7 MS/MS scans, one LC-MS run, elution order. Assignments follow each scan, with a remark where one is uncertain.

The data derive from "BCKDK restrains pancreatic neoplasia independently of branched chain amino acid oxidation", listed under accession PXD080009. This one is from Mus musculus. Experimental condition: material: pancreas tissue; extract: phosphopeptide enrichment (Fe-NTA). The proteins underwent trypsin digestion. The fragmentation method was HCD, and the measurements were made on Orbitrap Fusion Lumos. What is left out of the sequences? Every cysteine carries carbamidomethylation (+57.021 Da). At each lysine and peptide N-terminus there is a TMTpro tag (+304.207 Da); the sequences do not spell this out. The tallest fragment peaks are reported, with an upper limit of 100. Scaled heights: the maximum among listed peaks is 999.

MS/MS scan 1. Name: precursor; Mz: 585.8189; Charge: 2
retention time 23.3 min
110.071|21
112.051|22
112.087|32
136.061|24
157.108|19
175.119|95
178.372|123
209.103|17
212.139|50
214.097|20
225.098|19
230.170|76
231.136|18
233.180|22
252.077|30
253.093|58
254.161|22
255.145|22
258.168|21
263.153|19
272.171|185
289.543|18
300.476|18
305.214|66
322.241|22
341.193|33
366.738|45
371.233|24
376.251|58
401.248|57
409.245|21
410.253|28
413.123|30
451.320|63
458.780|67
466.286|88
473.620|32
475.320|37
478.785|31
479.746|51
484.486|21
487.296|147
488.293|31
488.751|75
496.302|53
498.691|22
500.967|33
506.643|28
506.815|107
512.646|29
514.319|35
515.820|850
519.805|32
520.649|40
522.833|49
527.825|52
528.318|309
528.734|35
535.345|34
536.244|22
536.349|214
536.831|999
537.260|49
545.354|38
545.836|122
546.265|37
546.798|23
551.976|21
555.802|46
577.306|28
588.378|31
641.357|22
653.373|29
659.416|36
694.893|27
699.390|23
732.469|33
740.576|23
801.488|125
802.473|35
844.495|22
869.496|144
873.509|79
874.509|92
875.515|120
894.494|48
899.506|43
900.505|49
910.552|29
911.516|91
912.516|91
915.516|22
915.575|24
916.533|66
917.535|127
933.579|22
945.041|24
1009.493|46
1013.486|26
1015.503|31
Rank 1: AVTRS(ph)PR (95%)
Fragment assignments:
112.087 → R-NH3 immonium
157.108 → y(1)-H2O
175.119 → y(1)
254.161 → y(2)-H2O
255.145 → y(2)-NH3
272.171 → y(2)
305.214 → whole tag
341.193 → y(3)-H3PO4
366.738 → b(4)++
376.251 → b(1)
401.248 → b(5)-H3PO4++
475.320 → b(2)
536.831 → precursor-H3PO4++
577.306 → precursor-NH3++
732.469 → b(4)
801.488 → b(5)-H3PO4

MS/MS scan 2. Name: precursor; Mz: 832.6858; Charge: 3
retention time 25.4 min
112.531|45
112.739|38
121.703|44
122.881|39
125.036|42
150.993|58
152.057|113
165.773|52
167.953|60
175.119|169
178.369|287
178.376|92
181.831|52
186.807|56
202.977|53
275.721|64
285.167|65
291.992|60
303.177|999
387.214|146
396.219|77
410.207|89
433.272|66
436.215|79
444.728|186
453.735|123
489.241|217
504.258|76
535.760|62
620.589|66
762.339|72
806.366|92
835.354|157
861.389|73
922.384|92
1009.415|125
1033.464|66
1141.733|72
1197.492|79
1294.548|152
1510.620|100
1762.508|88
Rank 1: QRS(ph)DDESPSTSSGSSDADQR (70%) / QRSDDES(ph)PSTSSGSSDADQR (30%)
Positional isomers that this scan does not fully resolve.
Fragment assignments (best match):
175.119 → y(1)
285.167 → y(2)-H2O
303.177 → y(2)
387.214 → b(4)-H3PO4++
433.272 → b(1)
444.728 → b(5)-H3PO4++
489.241 → y(4)
835.354 → y(8)
922.384 → y(9)
1009.415 → y(10)
1197.492 → y(12)
1294.548 → y(13)
1510.620 → y(15)

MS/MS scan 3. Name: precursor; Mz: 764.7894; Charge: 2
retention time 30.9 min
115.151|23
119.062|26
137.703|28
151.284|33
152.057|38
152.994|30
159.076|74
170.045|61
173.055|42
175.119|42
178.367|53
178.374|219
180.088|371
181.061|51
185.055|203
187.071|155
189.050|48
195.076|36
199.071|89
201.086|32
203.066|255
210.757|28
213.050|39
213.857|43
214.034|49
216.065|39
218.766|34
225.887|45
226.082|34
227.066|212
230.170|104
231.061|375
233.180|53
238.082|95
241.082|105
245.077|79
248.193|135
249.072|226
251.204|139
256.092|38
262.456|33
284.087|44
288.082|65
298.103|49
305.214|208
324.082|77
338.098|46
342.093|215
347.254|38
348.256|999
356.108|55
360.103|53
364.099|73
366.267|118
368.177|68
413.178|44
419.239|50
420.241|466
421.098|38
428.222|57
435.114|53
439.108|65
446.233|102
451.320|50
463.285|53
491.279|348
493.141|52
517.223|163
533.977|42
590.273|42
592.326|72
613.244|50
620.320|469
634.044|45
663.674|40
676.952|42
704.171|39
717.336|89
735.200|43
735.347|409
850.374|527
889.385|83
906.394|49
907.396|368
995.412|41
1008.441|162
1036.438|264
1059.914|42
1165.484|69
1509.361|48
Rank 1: DAEDDGEEDDD (99%)
Fragment assignments:
231.061 → y(2)-H2O
249.072 → y(2)
288.082 → internal DDG
305.214 → whole tag
342.093 → internal EDD-H2O
360.103 → internal EDD
364.099 → y(3)
420.241 → b(1)
463.285 → a(2)
491.279 → b(2)
493.141 → y(4)
592.326 → a(3)
620.320 → b(3)
717.336 → b(4)-H2O
735.347 → b(4)
850.374 → b(5)
889.385 → b(6)-H2O
907.396 → b(6)
1008.441 → a(7)
1036.438 → b(7)
1165.484 → b(8)

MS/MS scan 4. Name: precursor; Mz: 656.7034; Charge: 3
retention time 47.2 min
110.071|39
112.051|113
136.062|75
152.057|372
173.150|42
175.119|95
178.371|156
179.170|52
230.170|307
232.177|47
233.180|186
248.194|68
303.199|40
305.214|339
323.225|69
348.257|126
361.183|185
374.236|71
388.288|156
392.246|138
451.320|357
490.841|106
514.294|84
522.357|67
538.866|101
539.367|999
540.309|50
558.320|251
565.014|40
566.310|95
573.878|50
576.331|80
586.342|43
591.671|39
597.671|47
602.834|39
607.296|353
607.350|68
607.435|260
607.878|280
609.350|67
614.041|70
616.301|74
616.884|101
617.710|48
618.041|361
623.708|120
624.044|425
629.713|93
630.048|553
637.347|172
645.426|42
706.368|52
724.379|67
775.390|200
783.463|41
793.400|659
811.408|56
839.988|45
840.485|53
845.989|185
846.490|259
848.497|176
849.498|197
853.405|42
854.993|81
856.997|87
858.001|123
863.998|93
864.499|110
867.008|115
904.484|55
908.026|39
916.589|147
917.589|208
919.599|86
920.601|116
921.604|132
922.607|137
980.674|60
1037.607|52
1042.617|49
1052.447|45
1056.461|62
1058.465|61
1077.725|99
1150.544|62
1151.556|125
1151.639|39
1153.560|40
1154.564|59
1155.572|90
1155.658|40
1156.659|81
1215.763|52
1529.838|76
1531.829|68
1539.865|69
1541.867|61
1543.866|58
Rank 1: SSSASS(ph)PPKK (99%)
Fragment assignments:
305.214 → whole tag
392.246 → b(1)
451.320 → y(1)
490.841 → y(3)++
539.367 → y(4)++
566.310 → b(3)
573.878 → y(5)-H3PO4++
609.350 → a(4)
624.044 → precursor-H3PO4+++
637.347 → b(4)
706.368 → b(5)-H2O
724.379 → b(5)
793.400 → b(6)-H3PO4
980.674 → y(3)
1077.725 → y(4)

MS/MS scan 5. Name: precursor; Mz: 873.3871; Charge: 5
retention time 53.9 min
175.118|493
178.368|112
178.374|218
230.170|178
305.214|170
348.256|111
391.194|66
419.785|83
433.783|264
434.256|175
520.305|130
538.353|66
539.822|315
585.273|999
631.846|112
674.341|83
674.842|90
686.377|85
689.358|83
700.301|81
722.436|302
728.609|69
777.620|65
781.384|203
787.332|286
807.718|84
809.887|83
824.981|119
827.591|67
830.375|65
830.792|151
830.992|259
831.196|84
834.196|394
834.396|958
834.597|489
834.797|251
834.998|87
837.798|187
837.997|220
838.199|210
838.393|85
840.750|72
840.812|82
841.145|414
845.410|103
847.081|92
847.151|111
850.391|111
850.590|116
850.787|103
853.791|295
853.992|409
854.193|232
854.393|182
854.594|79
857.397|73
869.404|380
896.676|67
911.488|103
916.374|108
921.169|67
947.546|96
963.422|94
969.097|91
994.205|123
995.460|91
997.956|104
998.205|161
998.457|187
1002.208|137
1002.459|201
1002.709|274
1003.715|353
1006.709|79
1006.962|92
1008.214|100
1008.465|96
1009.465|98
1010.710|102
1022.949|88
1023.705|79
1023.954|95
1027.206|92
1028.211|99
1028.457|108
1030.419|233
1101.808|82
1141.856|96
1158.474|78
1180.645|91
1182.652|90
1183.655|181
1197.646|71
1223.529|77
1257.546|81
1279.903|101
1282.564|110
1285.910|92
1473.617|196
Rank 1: EKPDS(ph)DDS(ph)DGENKREDSEVQNESDGHTDR (95%)
Fragment assignments:
175.118 → y(1)
305.214 → whole tag
391.194 → y(3)
433.783 → b(2)++
434.256 → b(1)
539.822 → b(4)++
585.273 → y(5)
631.846 → b(6)-H3PO4++
689.358 → b(7)-H3PO4++
700.301 → y(6)
787.332 → y(7)
830.375 → b(9)-H3PO4++
850.391 → y(19)+++
853.791 → precursor-H3PO4^5
853.992 → precursor-H3PO4^5 M+1
854.193 → precursor-H3PO4^5 M+2
854.393 → precursor-H3PO4^5 M+3
869.404 → y(20)+++
916.374 → y(8)
1030.419 → y(9)
1158.474 → y(10)
1257.546 → y(11)
1473.617 → y(13)

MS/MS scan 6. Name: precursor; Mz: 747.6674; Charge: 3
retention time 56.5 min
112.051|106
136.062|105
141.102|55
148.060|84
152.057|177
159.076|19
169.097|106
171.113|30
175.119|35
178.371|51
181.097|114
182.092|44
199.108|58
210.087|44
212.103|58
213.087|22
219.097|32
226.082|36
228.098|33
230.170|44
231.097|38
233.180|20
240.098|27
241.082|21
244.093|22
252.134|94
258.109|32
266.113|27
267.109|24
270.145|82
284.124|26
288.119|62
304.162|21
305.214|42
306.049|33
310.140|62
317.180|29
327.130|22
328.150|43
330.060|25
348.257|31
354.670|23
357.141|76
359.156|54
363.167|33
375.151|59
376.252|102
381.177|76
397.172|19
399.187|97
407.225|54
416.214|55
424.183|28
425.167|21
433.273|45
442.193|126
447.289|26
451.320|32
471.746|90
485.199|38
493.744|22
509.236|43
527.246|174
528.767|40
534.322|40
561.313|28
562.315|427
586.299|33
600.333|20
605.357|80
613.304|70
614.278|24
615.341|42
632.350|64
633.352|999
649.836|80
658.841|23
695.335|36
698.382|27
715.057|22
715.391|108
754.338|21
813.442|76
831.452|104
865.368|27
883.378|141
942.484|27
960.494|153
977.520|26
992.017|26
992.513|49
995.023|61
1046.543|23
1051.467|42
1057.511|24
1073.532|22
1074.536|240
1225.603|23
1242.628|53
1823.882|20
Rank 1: AGEAPTENPAPATEQSS(ph)AE (60%) / AGEAPTENPAPATEQS(ph)SAE (30%) / AGEAPTENPAPAT(ph)EQSSAE (10%)
Positional isomers that this scan does not fully resolve.
Fragment assignments (best match):
148.060 → y(1)
219.097 → y(2)
240.098 → internal GEA-H2O
252.134 → internal APT-H2O
258.109 → internal GEA
270.145 → internal APT
288.119 → y(3)-H3PO4
305.214 → whole tag
310.140 → internal PTE-H2O
328.150 → internal PTE
348.257 → a(1)
359.156 → internal TEQ
375.151 → y(4)-H3PO4
376.252 → b(1)
399.187 → internal EAPT
433.273 → b(2)
442.193 → internal PTEN
527.246 → internal PATEQ
534.322 → a(3)
562.315 → b(3)
605.357 → a(4)
614.278 → internal PATEQS
615.341 → b(4)-H2O
633.352 → b(4)
813.442 → b(6)-H2O
831.452 → b(6)
942.484 → b(7)-H2O
960.494 → b(7)
1046.543 → a(8)
1057.511 → b(8)-NH3
1074.536 → b(8)
1225.603 → b(10)-NH3
1242.628 → b(10)

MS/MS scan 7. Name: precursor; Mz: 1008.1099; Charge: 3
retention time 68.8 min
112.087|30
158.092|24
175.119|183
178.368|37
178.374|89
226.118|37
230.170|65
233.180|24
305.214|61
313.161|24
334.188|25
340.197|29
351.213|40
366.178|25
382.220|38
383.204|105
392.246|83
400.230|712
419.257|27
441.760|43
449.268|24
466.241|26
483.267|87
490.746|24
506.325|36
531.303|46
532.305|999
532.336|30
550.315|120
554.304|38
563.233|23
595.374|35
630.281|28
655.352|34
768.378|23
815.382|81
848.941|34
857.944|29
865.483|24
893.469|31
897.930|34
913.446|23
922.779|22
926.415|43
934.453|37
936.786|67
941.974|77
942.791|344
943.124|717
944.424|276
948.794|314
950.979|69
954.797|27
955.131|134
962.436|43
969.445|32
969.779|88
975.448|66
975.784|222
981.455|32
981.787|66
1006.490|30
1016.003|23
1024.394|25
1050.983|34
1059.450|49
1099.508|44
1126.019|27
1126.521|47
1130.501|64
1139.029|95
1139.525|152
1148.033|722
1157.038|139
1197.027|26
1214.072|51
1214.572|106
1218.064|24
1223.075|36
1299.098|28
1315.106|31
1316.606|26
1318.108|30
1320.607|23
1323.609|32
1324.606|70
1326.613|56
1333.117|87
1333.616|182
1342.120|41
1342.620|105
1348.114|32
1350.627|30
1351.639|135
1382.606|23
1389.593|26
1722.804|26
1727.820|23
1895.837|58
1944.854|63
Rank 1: SGT(ph)PPRPGSVTNMQADECTAT(ph)PQR (99%)
Fragment assignments:
112.087 → R-NH3 immonium
158.092 → y(1)-NH3
175.119 → y(1)
226.118 → internal PQ
305.214 → whole tag
351.213 → internal PPR
382.220 → y(3)-H2O
383.204 → y(3)-NH3
392.246 → b(1)
400.230 → y(3)
441.760 → b(6)-H3PO4++
449.268 → b(2)
483.267 → y(4)-H3PO4
490.746 → b(6)++
532.305 → b(3)-H3PO4
554.304 → y(5)-H3PO4
563.233 → y(4)-H2O
630.281 → b(3)
655.352 → y(6)-H3PO4
768.378 → b(12)++
815.382 → y(7)-H3PO4
848.941 → b(14)-H3PO4++
897.930 → b(14)++
941.974 → b(16)-H3PO4++
944.424 → y(8)-H3PO4
975.448 → precursor-H3PO4+++
975.784 → precursor-H3PO4+++ M+1
1006.490 → b(17)-H3PO4++
1024.394 → y(8)-H2O
1050.983 → y(19)-H3PO4++
1059.450 → y(9)-H3PO4
1099.508 → y(20)-H3PO4++
1148.033 → y(21)-H3PO4++
1197.027 → y(21)++
1389.593 → y(12)-H3PO4
1944.854 → y(18)-H3PO4